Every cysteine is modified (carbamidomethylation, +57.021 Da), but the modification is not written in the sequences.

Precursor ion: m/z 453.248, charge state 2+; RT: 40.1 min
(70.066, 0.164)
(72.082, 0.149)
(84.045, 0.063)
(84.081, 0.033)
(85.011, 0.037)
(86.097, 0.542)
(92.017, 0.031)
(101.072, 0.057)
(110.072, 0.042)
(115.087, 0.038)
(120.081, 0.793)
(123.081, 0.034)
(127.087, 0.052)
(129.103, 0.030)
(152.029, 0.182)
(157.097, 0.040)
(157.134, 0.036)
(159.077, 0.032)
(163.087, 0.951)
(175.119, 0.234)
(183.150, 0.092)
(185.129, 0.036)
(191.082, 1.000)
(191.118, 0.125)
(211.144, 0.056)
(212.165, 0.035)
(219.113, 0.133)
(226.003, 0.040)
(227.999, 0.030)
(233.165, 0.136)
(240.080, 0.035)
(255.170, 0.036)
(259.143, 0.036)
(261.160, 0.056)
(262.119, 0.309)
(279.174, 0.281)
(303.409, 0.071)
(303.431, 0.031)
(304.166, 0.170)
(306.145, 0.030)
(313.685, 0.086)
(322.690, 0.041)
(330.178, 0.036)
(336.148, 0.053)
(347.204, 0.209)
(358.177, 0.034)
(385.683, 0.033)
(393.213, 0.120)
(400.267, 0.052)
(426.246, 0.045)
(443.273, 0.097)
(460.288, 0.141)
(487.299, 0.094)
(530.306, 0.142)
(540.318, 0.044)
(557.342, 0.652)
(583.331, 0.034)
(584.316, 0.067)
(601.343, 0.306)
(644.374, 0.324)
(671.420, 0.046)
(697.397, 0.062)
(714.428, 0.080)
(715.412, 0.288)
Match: [+43.0058]-FASPIATR, high
Formula: C40H64N12O12
Protein: Putative Oligoendopeptidase F (NITINOP_3281, A0A0S4KY07)
Position in protein: 257-264
Species: Candidatus Nitrospira
Measured neutral mass: 904.481 Da
Residues whose order the peaks leave open: A6-T7
Annotated peaks: 175.119 is y1 | 347.204 is y3 | 460.288 is y4 | 557.342 is y5 | 279.174 is y5^2 | 644.374 is y6 | 322.690 is y6^2 | 715.412 is y7 | 191.082 is b1 | 262.119 is b2 | 259.143 is y2-NH3 | 330.178 is y3-NH3 | 540.318 is y5-NH3 | 313.685 is y6-H2O^2 | 697.397 is y7-H2O | 163.087 is a1 | 157.134 is int(IA-CO) | 159.077 is int(AS) | 183.150 is int(PI-CO) | 185.129 is int(IA) | 211.144 is int(PI) | 70.066 is imm P | 86.097 is imm L/I | 120.081 is imm F

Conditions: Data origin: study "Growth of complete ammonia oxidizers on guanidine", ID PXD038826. The sample was taken from Candidatus Nitrospira inopinata. Peptides were produced with trypsin as the protease. These are HCD spectra acquired on Q Exactive HF.